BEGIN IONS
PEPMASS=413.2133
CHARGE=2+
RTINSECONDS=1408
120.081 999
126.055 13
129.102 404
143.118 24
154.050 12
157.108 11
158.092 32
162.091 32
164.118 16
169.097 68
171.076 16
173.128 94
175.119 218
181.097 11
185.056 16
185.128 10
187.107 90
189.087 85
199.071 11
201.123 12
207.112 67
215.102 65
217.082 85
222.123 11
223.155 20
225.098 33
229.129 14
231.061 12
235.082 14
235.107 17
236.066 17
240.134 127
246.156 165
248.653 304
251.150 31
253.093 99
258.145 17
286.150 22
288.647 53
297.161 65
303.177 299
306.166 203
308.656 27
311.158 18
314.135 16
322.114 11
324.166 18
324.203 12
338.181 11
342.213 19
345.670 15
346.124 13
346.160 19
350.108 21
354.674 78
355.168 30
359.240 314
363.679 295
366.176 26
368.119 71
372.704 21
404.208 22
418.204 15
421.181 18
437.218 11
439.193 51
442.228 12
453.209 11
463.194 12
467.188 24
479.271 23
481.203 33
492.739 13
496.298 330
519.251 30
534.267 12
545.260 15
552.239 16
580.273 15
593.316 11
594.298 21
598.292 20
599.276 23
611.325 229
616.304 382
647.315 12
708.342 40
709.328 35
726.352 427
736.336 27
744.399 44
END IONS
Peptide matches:
  VDDHLAR - 0.99
Mods: none; Elemental formula: C34H56N12O12; Error: -2.4 ppm; Cleavages seen: 6 of 6; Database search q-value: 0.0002; Neutral mass: 824.412 Da; Order not fixed by the main ion series: none
Annotation:
y1 175.119
y2 246.156
y3 359.240
y4 496.298
y4(2+) 248.653
y5 611.325
y5(2+) 306.166
y6 726.352
y6(2+) 363.679
b2 215.102
b4 467.188
b5 580.273
y1-H2O 157.108
y1-NH3 158.092
y2-NH3 229.129
y3-NH3 342.213
y4-NH3 479.271
y5-H2O 593.316
y5-NH3 594.298
y5-H2O(2+) 297.161
y6-H2O 708.342
y6-NH3 709.328
y6-H2O(2+) 354.674
y6-NH3(2+) 355.168
a2 187.107
a4 439.193
precursor-H2O(2+) 404.208
LA internal 185.128
HL-CO internal 223.155
DH-CO internal 225.098
DD internal 231.061
HL internal 251.150
DH internal 253.093
DHL internal 366.176
DDH internal 368.119
DDHL internal 481.203

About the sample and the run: The material is from Marchantia polymorpha. Digestion of the proteins employed trypsin. Data were collected with HCD fragmentation on Orbitrap Exploris 480.